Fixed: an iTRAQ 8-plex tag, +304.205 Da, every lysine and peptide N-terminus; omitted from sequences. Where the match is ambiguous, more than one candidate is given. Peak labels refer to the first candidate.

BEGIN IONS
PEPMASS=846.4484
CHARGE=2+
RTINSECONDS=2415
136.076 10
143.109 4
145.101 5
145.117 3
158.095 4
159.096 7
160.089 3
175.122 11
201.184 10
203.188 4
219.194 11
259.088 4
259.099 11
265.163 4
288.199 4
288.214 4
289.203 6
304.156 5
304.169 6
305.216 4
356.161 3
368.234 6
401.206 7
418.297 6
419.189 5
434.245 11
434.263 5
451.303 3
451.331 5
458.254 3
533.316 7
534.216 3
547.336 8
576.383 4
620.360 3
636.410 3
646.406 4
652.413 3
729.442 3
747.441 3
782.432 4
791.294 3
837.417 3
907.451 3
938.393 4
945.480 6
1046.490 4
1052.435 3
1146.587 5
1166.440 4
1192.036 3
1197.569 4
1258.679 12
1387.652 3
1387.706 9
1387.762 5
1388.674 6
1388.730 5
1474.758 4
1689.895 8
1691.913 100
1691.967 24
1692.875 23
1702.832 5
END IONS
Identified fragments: 175.122 y1 +R, 288.199 y2 +I, 782.432 y6, 945.480 y7 +Y, 1258.679 y10 +IVT, 434.263 b1 +E, 547.336 b2 +I, 646.406 b3 +V, 747.441 b4 +T, 158.095 y1-NH3, 368.234 y3-NH3, 729.442 b4-H2O, 136.076 imm. Y
Proposed peptides:
#1 EIVTYFSYPIR 0.99
Mods: only the fixed ones; Theoretical neutral mass: 1690.9237 Da; Share of listed intensity explained: 17%; Backbone bonds with an ion: 7 of 10; Precursor neutral mass: 1690.882 Da

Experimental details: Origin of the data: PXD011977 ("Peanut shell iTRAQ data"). Source species: Arachis hypogaea. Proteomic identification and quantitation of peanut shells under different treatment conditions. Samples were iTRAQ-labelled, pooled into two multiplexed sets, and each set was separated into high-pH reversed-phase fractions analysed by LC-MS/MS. Sample details: run type: fraction series; material: shell; extract: high-pH reversed-phase peptide fraction; itraq channels: mixed treatment conditions. Cleavage enzyme: trypsin. Instrument = TripleTOF 5600.